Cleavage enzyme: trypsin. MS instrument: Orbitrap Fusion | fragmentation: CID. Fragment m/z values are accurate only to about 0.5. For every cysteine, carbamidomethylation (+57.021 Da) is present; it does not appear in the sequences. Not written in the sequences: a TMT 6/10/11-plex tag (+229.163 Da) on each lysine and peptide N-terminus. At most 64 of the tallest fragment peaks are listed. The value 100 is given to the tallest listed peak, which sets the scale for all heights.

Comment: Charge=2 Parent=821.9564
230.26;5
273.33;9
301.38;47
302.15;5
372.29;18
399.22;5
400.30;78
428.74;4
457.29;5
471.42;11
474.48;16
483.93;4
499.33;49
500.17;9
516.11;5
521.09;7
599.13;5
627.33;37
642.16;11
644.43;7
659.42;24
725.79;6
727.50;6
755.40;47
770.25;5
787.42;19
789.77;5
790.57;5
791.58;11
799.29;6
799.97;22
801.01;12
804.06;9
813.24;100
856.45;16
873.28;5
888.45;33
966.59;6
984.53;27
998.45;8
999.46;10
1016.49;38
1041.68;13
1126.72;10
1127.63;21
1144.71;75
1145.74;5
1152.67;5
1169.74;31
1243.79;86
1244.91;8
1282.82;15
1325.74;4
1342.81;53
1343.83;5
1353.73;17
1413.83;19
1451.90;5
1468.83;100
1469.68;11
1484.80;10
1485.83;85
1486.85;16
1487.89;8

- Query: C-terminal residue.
  Arginine, symbol R.

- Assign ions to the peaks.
  474.48 (y4); 659.42 (y6 +GQ); 787.42 (y7 +Q); 888.45 (y8 +T); 1016.49 (y9 +Q); 1144.71 (y10 +Q); 1243.79 (y11 +V); 1342.81 (y12 +V); 301.38 (b1 +A); 400.30 (b2 +V); 499.33 (b3 +V); 627.33 (b4 +Q); 755.40 (b5 +Q); 856.45 (b6 +T); 984.53 (b7 +Q); 1041.68 (b8 +G); 1169.74 (b9 +Q); 1282.82 (b10 +L); 1353.73 (b11 +A); 1468.83 (b12 +D); 457.29 (y4-NH3); 998.45 (y9-H2O); 999.46 (y9-NH3); 1126.72 (y10-H2O); 1127.63 (y10-NH3); 966.59 (b7-H2O); 1152.67 (b9-NH3); 1451.90 (b12-NH3); 273.33 (a1); 372.29 (a2); 471.42 (a3); 727.50 (a5); 813.24 (precursor-H2O^2); 500.17 (b3+i); 1145.74 (y10+i); 1244.91 (y11+i); 1343.83 (y12+i); 1469.68 (b12+i)

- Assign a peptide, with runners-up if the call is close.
  AVVQQTQGQLADR (prob. 0.99)

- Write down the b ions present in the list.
  b1, b2, b3, b4, b5, b6, b7, b8, b9, b10, b11 and b12.